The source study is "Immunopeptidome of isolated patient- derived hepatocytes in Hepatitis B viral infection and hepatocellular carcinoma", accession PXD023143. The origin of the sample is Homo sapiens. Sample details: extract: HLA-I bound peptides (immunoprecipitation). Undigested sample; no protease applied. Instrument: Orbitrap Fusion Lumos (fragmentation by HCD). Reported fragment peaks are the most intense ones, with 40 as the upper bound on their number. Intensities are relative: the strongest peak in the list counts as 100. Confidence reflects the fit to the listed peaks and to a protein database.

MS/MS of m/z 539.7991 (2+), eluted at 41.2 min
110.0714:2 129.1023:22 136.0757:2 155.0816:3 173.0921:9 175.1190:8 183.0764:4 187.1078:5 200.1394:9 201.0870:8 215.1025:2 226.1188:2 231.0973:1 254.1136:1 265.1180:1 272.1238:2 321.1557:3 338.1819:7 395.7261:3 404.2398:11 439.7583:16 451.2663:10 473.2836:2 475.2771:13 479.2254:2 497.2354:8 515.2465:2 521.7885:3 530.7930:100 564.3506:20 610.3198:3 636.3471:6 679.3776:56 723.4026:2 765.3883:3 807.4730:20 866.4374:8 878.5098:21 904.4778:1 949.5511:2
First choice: EAAKDLLYR
ID confidence: 99%
Chemical formula: C48H79N13O15
Monoisotopic mass: 1077.5819 Da
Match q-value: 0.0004
From protein: Sorting nexin-5 (SNX5, Q9Y5X3)
Protein positions: 303-311
Taxon: Homo sapiens
Stretches of unproven order: none
Annotation:
530.7930: prec-H2O^2
679.3776: y5
878.5098: y7
564.3506: y4
807.4730: y6
439.7583: y7^2
475.2771: y8^2
404.2398: y6^2
451.2663: y3
200.1394: int AK
173.0921: a2
201.0870: b2
175.1190: y1
497.2354: b5-H2O
338.1819: y2
183.0764: b2-H2O
610.3198: b6-H2O
321.1557: y2-NH3
395.7261: y6-NH3^2
515.2465: b5
272.1238: b3
723.4026: b7-H2O
136.0757: immonium Y
949.5511: y8
254.1136: b3-H2O
904.4778: b8
Apparently also in the isolation window: DVTEYAVQR, charge 2, m/z 540.77; its peaks: b2 215.1025, y4 473.2836, y5 636.3471, y6 765.3883, y7 866.4374